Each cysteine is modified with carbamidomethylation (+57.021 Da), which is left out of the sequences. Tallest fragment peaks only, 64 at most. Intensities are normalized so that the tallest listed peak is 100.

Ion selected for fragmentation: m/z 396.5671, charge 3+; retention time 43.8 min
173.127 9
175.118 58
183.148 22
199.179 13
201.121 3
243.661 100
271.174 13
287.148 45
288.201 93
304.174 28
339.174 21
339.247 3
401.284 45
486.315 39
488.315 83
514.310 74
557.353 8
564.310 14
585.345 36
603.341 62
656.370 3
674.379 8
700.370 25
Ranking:
  FRPIADSLLR [99%]
Modified residues: none
Error: -2.3 ppm
Intensity explained: 79%
Backbone bonds with an ion: 7 of 9
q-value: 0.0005
Precursor neutral mass: 1186.679 Da
Order not fixed by the main ion series: F1-R2, P3-I4
Peak annotations: y2 288.201, y4 488.315, b4 514.310, y5 603.341, y1 175.118, y3 401.284, b2-NH3 287.148, a4 486.315, b5 585.345, b2 304.174, b6 700.370, y2-NH3 271.174, int SL-CO 173.127, a5 557.353, y6 674.379, y6-H2O 656.370, int SL 201.121

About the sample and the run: For digestion, trypsin was used. For these measurements the instrument was Q Exactive HF.